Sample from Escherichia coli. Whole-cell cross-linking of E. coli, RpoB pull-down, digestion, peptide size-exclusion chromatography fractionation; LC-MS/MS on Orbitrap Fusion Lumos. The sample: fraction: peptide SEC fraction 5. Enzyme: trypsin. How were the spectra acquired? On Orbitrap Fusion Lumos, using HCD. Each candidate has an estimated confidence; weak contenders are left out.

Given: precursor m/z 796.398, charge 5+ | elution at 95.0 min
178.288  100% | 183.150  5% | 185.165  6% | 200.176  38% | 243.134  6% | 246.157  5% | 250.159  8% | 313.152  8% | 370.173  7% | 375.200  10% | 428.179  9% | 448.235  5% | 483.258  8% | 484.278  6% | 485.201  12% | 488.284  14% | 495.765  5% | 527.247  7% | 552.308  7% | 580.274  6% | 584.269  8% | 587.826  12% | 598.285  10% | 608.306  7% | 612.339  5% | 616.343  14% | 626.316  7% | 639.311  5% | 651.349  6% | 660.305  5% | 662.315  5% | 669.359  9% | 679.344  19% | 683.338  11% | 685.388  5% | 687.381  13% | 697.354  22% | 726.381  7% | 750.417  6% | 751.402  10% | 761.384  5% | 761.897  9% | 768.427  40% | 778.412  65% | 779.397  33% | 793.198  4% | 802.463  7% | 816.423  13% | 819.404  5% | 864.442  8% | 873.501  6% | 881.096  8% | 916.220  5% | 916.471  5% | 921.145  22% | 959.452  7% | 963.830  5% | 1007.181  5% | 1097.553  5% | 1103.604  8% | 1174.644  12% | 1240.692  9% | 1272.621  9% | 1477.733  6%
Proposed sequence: AIQLHPLVC[Carbamidomethyl]AAYNADFDGDQ[Deamidated]MAVHVPLTLEAQLEAR
Confidence: 65%
Also possible: AIQLHPLVC[Carbamidomethyl]AAYNADFDGDQMAVHVPLTLEAQLEAR at M+1, 10%; something else, 25%
A deamidated peptide is hard to tell from a heavier isotope of the unmodified one.
Precursor neutral mass: 3976.954 Da
Peak labels (first sequence):
488.284	y4
616.343	y5
687.381	y6
816.423	y7
587.826	b11²⁺
1174.644	b11
375.200	y3
761.897	b14²⁺
669.359	b12²⁺
1240.692	y11
1103.604	b10
881.096	y24³⁺
552.308	b10²⁺
726.381	b13²⁺
612.339	y11-NH3²⁺
1097.553	y20²⁺
819.404	b15²⁺
246.157	y2